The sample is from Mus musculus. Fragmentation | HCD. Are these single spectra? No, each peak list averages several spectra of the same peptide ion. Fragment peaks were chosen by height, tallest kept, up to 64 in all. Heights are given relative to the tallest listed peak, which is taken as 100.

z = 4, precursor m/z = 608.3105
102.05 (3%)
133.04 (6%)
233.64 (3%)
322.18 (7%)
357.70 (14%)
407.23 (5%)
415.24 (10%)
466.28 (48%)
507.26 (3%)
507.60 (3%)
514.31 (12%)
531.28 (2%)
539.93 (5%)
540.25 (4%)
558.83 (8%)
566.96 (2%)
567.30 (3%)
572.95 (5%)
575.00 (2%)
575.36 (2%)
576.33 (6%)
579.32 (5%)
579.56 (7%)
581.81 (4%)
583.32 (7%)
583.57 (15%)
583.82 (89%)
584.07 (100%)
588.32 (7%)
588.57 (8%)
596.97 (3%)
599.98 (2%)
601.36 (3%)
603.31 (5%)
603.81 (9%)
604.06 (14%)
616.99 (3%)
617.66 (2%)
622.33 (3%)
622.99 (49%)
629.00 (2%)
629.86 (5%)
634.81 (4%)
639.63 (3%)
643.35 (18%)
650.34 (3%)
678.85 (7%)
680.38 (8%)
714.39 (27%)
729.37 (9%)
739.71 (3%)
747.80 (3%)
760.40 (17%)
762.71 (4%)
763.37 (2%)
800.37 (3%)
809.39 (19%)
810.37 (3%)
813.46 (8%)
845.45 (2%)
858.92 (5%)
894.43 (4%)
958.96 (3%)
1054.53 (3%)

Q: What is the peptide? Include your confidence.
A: (+144.10)-AAGAVEAVC(+57.02)TGHTGK(+144.10)VS(+79.97)PPPR (confidence 95%)

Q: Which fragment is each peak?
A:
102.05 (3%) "imm E"
133.04 (6%) "imm C(cam)"
233.64 (3%) "y4²⁺"
322.18 (7%) "?"
357.70 (14%) "?"
407.23 (5%) "?"
415.24 (10%) "b4"
466.28 (48%) "y4"
507.26 (3%) "?"
507.60 (3%) "?"
514.31 (12%) "b5"
531.28 (2%) "y8²⁺"
539.93 (5%) "y13³⁺"
540.25 (4%) "y13³⁺ M+1"
558.83 (8%) "?"
566.96 (2%) "b15³⁺"
567.30 (3%) "b15³⁺ M+1"
572.95 (5%) "y14³⁺"
575.00 (2%) "?"
575.36 (2%) "?"
576.33 (6%) "?"
579.32 (5%) "?"
579.56 (7%) "?"
581.81 (4%) "y9²⁺"
583.32 (7%) "?"
583.57 (15%) "?"
583.82 (89%) "parent-H3PO4⁴⁺"
584.07 (100%) "parent-H3PO4⁴⁺ M+1"
588.32 (7%) "?"
588.57 (8%) "?"
596.97 (3%) "?"
599.98 (2%) "?"
601.36 (3%) "y10-H3PO4²⁺"
603.31 (5%) "?"
603.81 (9%) "parent-H2O⁴⁺"
604.06 (14%) "parent-NH3⁴⁺"
616.99 (3%) "?"
617.66 (2%) "?"
622.33 (3%) "?"
622.99 (49%) "?"
629.00 (2%) "?"
629.86 (5%) "y11-H3PO4²⁺"
634.81 (4%) "b12²⁺"
639.63 (3%) "?"
643.35 (18%) "b6"
650.34 (3%) "y10²⁺"
678.85 (7%) "y11²⁺"
680.38 (8%) "y12-H3PO4²⁺"
714.39 (27%) "b7"
729.37 (9%) "y12²⁺"
739.71 (3%) "?"
747.80 (3%) "?"
760.40 (17%) "y13-H3PO4²⁺"
762.71 (4%) "?"
763.37 (2%) "?"
800.37 (3%) "y13-H2O²⁺"
809.39 (19%) "y13²⁺"
810.37 (3%) "?"
813.46 (8%) "b8"
845.45 (2%) "y15-H3PO4²⁺"
858.92 (5%) "y14²⁺"
894.43 (4%) "y15²⁺"
958.96 (3%) "y16²⁺"
1054.53 (3%) "?"